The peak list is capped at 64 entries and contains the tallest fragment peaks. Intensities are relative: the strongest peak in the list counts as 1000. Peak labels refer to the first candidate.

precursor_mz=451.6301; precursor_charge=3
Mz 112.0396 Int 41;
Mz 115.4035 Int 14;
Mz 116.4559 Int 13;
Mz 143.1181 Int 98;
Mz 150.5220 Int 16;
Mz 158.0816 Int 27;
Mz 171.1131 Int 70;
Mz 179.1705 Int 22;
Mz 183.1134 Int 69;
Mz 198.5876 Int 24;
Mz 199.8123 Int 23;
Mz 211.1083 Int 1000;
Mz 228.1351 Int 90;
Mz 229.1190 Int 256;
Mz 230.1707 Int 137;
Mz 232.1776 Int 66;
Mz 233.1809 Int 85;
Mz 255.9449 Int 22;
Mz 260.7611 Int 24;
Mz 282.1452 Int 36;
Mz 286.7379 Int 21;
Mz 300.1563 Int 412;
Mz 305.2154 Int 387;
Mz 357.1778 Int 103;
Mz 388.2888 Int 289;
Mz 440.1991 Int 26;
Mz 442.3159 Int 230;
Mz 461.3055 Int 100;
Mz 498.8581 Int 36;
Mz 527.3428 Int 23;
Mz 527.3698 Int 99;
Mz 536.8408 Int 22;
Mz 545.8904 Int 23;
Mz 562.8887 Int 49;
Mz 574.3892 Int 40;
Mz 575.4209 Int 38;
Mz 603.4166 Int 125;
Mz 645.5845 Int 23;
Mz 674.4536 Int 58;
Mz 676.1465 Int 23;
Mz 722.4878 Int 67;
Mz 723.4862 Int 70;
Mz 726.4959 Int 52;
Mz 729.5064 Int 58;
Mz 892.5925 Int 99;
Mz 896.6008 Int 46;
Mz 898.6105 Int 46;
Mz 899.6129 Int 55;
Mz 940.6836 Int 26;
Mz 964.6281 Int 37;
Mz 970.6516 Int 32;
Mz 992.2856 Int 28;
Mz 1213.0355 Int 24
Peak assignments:
442.3159	y2++
498.8581	y3++
527.3698	y4++
562.8887	y5++
229.1190	b2
300.1563	b3
357.1778	b4
211.1083	b2-H2O
282.1452	b3-H2O
143.1181	internal VA-CO
171.1131	internal VA
228.1351	internal VAG
603.4166	internal GLK(+304.21)
674.4536	internal AGLK(+304.21)
305.2154	cleaved tag
Proposed sequence: (+42.01)-SVAGLK(+304.21)K(+304.21)
Certainty: 95%
Formula: C49[13C]14H111N11[15N]4O16
Precursor mass error: +0.0 ppm
Intensity explained: 62%
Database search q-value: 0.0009
Stretches of unproven order: S1-V2

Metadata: Sample source (organism): Mus musculus. Protease for the digest: trypsin. These spectra were measured on Orbitrap Fusion.